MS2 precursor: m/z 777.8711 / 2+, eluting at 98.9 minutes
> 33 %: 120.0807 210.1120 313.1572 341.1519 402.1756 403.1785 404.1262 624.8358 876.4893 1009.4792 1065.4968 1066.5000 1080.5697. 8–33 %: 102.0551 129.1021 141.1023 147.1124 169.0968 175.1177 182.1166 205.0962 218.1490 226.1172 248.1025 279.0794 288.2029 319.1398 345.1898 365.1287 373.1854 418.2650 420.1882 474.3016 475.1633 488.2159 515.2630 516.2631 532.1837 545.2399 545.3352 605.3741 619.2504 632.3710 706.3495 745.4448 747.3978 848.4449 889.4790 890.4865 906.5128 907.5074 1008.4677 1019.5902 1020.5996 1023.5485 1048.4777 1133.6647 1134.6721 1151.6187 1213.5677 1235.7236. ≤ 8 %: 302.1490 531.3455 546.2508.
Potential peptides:
1. C[+39.9949]YPAGFMDVISIAK (fair)
Peak identities: imm. F 120.0807; y1-H2O 129.1021; y1 147.1124; y2 218.1490; internal-PAG 226.1172; a2 279.0794; internal-PAGF 373.1854; b3 404.1262; y4 418.2650; b4 475.1633; y5 531.3455; b5 532.1837; internal-PAGFMD 619.2504; y12^2+ 624.8358; y7 745.4448; y8 876.4893; y9 1023.5485; y10 1080.5697; y11 1151.6187

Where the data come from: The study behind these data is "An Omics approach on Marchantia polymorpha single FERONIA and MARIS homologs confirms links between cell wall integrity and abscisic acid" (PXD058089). The specimen is from Marchantia polymorpha. Enzyme: trypsin. The fragmentation method was HCD, and the measurements were made on Q Exactive Plus.